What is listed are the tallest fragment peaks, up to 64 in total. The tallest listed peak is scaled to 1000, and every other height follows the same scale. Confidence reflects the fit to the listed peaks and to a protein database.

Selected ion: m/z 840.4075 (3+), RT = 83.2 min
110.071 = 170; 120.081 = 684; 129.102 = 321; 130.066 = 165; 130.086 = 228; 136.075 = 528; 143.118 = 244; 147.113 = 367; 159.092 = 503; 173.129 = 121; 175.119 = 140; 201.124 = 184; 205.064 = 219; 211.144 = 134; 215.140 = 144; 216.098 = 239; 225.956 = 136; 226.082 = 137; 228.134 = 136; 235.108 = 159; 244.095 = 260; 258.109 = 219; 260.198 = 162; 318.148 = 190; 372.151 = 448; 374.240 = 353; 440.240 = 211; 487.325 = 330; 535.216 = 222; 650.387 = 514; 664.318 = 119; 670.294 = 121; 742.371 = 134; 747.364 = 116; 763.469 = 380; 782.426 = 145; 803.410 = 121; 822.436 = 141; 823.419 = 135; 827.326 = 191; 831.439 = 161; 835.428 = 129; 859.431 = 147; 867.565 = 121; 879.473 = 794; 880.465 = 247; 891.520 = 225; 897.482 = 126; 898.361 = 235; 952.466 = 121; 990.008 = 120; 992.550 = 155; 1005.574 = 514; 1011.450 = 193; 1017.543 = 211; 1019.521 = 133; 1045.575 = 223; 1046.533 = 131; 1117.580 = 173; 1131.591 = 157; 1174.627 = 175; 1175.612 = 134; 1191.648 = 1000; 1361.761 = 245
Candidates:
  NEQYYEAIM(+15.99)GIWNQLYINIK 90%
PTMs: oxidation on M9
Elemental formula: C116H171N27O34S
Monoisotopic mass: 2518.2202 Da
Precursor mass error: -7.8 ppm
Share of listed intensity explained: 54%
Bonds covered: 15 of 19
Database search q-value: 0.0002
Neutral mass: 2518.201 Da
Peak assignments: 129.102: y1-H2O, 130.086: y1-NH3, 136.075: imm(Y), 147.113: y1, 159.092: imm(W), 205.064: int M(+15.99)G, 216.098: a2, 226.082: b2-H2O, 228.134: int IN, 244.095: b2, 258.109: int EQ, 260.198: y2, 318.148: int IM(+15.99)G, 372.151: b3, 374.240: y3, 487.325: y4, 535.216: b4, 650.387: y5, 763.469: y6, 827.326: b6, 898.361: b7, 1005.574: y8, 1011.450: b8, 1174.627: y9-NH3, 1191.648: y9, 1361.761: y11

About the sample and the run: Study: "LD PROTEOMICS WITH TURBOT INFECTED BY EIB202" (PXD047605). This sample is of Scophthalmus maximus origin. Peptides were generated by digestion with trypsin. Spectra were acquired by HCD fragmentation; the instrument was Q Exactive HF.